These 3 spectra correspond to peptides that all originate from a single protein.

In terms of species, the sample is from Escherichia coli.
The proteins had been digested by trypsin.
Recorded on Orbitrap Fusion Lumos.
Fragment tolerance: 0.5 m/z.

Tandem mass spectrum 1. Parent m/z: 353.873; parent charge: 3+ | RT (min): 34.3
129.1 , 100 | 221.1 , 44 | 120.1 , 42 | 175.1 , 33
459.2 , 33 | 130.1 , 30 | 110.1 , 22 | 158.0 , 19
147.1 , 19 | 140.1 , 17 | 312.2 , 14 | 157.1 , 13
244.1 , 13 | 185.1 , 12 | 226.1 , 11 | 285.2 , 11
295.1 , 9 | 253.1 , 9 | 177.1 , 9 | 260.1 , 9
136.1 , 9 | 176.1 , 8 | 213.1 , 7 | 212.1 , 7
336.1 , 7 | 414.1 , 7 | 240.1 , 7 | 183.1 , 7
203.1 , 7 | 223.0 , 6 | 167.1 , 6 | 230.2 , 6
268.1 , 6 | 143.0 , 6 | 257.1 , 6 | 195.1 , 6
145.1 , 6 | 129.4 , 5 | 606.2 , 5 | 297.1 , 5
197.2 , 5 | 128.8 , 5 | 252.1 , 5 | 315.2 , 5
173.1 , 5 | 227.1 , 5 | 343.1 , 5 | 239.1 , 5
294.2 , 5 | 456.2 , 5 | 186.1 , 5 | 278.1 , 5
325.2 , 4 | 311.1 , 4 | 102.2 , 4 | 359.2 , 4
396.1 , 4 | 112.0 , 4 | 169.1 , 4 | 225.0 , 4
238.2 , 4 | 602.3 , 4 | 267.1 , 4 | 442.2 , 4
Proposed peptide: GVETADKVLK
Conf.: very high
Marked peaks:
m/z 129.1: a2 or y1-H2O
m/z 147.1: y1
m/z 157.1: b2
m/z 244.1: y4^2+
m/z 260.1: y2
m/z 602.3: y5

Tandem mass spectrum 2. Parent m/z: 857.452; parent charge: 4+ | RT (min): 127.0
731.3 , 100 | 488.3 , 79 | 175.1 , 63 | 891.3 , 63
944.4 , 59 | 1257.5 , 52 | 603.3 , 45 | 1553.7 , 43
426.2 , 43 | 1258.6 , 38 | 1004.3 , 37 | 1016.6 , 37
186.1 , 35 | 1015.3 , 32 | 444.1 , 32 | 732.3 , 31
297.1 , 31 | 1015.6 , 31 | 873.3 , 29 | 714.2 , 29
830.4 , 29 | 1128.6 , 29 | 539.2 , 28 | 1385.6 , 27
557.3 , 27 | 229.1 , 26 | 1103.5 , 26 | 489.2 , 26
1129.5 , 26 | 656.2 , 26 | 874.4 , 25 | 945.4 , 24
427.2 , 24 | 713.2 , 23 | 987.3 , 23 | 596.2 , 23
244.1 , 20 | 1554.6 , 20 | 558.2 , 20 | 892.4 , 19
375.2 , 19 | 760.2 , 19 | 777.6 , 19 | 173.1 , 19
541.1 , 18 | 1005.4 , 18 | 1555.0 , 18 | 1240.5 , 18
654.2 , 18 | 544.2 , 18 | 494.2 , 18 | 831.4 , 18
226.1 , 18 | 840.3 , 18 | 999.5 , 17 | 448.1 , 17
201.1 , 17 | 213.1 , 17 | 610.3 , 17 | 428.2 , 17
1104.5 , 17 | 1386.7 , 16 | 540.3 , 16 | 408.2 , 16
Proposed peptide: EADKLGYNLVVLDSQNNPAKELANVQDLTVR
Conf.: very high
Marked peaks:
m/z 175.1: y1
m/z 201.1: b2
m/z 375.2: y3
m/z 444.1: b4
m/z 488.3: y4
m/z 489.2: y4 isotope
m/z 539.2: b5-H2O
m/z 557.3: b5
m/z 596.2: b6-H2O
m/z 603.3: y5
m/z 713.2: y6-H2O
m/z 731.3: y6
m/z 732.3: y6 isotope
m/z 760.2: b7-NH3
m/z 777.6: y14^2+
m/z 830.4: y7
m/z 831.4: y7 isotope
m/z 873.3: b8-H2O
m/z 891.3: b8
m/z 892.4: b8 isotope
m/z 944.4: y8
m/z 945.4: y8 isotope
m/z 987.3: b9-NH3
m/z 1004.3: b9
m/z 1005.4: b9 isotope
m/z 1015.6: y9
m/z 1103.5: b10
m/z 1104.5: b10 isotope
m/z 1128.6: y10
m/z 1240.5: y11-NH3
m/z 1257.5: y11
m/z 1258.6: y11 isotope
m/z 1385.6: y12
m/z 1386.7: y12 isotope
m/z 1553.7: y14
m/z 1554.6: y14 isotope

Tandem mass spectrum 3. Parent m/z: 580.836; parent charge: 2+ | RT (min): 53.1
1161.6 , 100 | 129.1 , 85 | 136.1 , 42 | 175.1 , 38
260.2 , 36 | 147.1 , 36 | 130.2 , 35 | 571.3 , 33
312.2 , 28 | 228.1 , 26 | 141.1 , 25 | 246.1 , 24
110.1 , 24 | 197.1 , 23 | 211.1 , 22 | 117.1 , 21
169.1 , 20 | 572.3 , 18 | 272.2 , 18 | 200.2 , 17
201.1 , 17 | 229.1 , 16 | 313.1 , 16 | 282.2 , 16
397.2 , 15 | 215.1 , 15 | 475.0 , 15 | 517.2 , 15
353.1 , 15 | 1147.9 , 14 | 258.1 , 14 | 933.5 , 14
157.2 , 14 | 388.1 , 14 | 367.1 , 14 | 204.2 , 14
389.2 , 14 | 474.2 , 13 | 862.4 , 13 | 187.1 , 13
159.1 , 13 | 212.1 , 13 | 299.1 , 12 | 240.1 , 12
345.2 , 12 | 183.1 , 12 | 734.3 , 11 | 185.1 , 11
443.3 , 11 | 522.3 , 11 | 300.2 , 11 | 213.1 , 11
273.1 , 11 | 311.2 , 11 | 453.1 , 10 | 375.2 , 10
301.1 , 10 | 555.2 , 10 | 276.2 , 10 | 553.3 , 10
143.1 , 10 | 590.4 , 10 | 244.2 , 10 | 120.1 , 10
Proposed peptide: VQAKYPVDLK
Conf.: very high
Marked peaks:
m/z 129.1: y1-H2O
m/z 136.1: immonium Y
m/z 147.1: y1
m/z 200.2: a2
m/z 211.1: b2-NH3
m/z 228.1: b2
m/z 260.2: y2
m/z 282.2: b3-NH3
m/z 299.1: b3
m/z 375.2: y3
m/z 474.2: y4
m/z 571.3: y5
m/z 590.4: b5
m/z 734.3: y6
m/z 862.4: y7
m/z 933.5: y8

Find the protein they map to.
Ribose import binding protein RbsB (rbsB, P02925).

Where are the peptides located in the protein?
EADKLGYNLVVLDSQNNPAKELANVQDLTVR (51-81), GVETADKVLK (269-278), VQAKYPVDLK (282-291).

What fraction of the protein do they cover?
They cover 51 of 296 residues (17%).